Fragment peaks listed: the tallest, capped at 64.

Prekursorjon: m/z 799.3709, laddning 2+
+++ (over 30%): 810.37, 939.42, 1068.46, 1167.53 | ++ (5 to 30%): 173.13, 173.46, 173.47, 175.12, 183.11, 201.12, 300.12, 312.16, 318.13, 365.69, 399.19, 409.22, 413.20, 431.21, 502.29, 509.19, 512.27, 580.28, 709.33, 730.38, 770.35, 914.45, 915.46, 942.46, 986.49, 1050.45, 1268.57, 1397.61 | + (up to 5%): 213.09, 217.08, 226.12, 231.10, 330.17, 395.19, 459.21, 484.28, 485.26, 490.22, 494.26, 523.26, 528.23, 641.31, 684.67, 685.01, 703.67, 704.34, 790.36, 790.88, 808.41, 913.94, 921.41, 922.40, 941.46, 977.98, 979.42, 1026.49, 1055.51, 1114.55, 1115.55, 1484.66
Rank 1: LSETVEETEGNSFR (99%)
Modifications: none; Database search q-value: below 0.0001; Precursor neutral mass: 1596.727 Da
Matched peaks:
y9 1068.46
y8 939.42
y7 810.37
y10 1167.53
y5 580.28
y11 1268.57
y6 709.33
b4-H2O 413.20
b5-H2O 512.27
y9-H2O 1050.45
b3-H2O 312.16
internal-SET-H2O 300.12
b2 201.12
b4 431.21
b2-H2O 183.11
internal-SET 318.13
a2 173.13
y1 175.12
y3 409.22
b7-H2O 770.35
y12 1397.61
b3 330.17
y4 523.26
y8-H2O 921.41
parent-H2O^2 790.36
internal-ET 231.10
y13 1484.66
internal-SE 217.08
internal-ET-H2O 213.09

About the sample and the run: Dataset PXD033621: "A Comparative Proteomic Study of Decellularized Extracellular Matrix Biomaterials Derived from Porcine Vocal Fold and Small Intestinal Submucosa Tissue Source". The sample was taken from Sus scrofa. Recorded for this sample: material: vocal fold; treatment: native (not decellularized). The sample was digested using trypsin. The mass spectrometer used for acquisition was Orbitrap Fusion.